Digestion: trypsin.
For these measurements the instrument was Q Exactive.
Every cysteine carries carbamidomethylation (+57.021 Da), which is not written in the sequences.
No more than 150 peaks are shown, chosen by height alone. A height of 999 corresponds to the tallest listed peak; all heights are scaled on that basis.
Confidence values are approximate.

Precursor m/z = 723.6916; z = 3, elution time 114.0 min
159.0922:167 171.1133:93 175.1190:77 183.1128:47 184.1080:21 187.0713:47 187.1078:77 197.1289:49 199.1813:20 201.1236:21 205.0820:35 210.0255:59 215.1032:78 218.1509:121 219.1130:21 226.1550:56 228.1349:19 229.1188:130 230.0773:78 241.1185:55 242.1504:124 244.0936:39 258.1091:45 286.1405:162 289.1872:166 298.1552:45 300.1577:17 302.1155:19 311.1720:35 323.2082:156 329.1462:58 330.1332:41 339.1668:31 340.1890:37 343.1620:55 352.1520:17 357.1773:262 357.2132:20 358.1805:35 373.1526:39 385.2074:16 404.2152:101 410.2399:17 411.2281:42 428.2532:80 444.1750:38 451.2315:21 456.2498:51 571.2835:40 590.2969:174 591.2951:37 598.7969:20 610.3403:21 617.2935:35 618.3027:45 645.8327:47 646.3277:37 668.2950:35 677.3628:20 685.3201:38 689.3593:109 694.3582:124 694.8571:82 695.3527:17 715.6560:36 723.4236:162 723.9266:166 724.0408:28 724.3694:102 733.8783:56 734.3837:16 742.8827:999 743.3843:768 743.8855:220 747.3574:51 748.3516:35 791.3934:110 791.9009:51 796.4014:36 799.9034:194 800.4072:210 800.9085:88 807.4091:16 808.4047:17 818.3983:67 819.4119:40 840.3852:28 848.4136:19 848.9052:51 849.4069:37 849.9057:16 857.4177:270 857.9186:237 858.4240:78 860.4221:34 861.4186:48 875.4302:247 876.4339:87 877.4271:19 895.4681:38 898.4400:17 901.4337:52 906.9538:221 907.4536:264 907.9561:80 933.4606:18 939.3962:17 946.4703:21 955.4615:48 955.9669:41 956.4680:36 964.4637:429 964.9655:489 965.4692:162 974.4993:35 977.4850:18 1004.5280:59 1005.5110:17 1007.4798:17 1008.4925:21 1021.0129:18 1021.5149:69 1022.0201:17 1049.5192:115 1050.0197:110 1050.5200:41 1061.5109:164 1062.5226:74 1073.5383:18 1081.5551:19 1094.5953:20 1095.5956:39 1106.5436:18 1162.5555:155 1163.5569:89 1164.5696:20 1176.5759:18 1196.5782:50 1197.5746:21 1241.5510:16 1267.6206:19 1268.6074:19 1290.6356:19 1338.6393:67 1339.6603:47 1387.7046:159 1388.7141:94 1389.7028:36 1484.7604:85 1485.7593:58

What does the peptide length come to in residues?
Residue count: 20.

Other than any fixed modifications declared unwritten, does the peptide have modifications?
No reportable modification.

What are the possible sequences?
{"AGLDVDNPPKTWGEVWDAAK": "99%"}

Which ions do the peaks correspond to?
218.1509 y2 | 289.1872 y3 | 404.2152 y4 | 590.2969 y5 | 689.3593 y6 | 818.3983 y7 | 875.4302 y8 | 1061.5109 y9 | 1162.5555 y10 | 1290.6356 y11 | 645.8327 y11^2 | 1387.7046 y12 | 694.3582 y12^2 | 1484.7604 y13 | 742.8827 y13^2 | 799.9034 y14^2 | 857.4177 y15^2 | 906.9538 y16^2 | 964.4637 y17^2 | 1021.0129 y18^2 | 1049.5192 y19^2 | 242.1504 b3 | 357.1773 b4 | 456.2498 b5 | 685.3201 b7 | 201.1236 y2-NH3 | 800.4072 y7-H2O | 733.8783 y13-H2O^2 | 791.3934 y14-NH3^2 | 848.4136 y15-H2O^2 | 848.9052 y15-NH3^2 | 898.4400 y16-NH3^2 | 955.4615 y17-H2O^2 | 339.1668 b4-H2O | 668.2950 b7-NH3 | 861.4186 b9-H2O | 428.2532 a5 | 171.1133 int(GL) | 187.0713 int(GE) | 187.1078 int(DV-CO) | 215.1032 int(DV) | 226.1550 int(PK) | 229.1188 int(LD) | 230.0773 int(DN) | 258.1091 int(DAA) | 286.1405 int(GLD) | 302.1155 int(WD) | 323.2082 int(PPK) | 329.1462 int(VDN) | 330.1332 int(DVD) | 373.1526 int(WGE) | 385.2074 int(GLDV) | 444.1750 int(DVDN) | 610.3403 int(PPKTW) | 159.0922 immonium W | 358.1805 b4+i | 591.2951 y5+i | 694.8571 y12^2+i | 695.3527 y12^2+2i | 734.3837 y13-H2O^2+i | 743.3843 y13^2+i | 743.8855 y13^2+2i | 791.9009 y14-NH3^2+i | 849.4069 y15-NH3^2+i | 849.9057 y15-NH3^2+2i | 857.9186 y15^2+i | 858.4240 y15^2+2i | 876.4339 y8+i | 907.4536 y16^2+i | 907.9561 y16^2+2i | 955.9669 y17-H2O^2+i | 956.4680 y17-H2O^2+2i | 964.9655 y17^2+i | 965.4692 y17^2+2i | 1050.0197 y19^2+i | 1050.5200 y19^2+2i | 1062.5226 y9+i | 1163.5569 y10+i | 1164.5696 y10+2i | 1388.7141 y12+i | 1485.7593 y13+i